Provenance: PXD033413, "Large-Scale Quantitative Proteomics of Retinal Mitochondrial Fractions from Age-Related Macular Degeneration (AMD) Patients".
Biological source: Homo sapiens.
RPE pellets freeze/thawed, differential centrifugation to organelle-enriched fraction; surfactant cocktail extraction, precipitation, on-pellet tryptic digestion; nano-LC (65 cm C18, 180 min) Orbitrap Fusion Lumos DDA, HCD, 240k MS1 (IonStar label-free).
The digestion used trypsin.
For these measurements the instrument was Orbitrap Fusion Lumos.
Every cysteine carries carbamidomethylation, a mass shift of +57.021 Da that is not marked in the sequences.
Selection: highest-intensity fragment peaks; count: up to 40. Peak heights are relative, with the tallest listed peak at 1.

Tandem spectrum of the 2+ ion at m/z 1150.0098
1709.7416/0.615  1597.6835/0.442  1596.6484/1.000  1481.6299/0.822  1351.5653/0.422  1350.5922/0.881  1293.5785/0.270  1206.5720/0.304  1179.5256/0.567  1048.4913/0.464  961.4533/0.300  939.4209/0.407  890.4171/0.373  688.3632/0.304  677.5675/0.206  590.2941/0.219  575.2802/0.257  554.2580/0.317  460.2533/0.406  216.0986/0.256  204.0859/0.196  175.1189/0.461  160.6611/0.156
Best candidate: SQSSSLLDMGNMSASDLDVADR (confidence 99%)
Modifications: none | Mass error: -2.3 ppm | Intensity explained: 72% | Protein: Exocyst complex component 1 (EXOC1, Q9NV70) | Taxon: Homo sapiens | Stretches of unproven order: S1-Q2, S3-L6, S15-D16, V19-D21
Fragment annotation: 1596.65 y15, 1350.59 y13, 1481.63 y14, 1709.74 y16, 1179.53 y11, 1048.49 y10, 175.12 y1, 460.25 y4, 890.42 y8, 688.36 y6, 961.45 y9, 1293.58 y12, 575.28 y5, 216.10 b2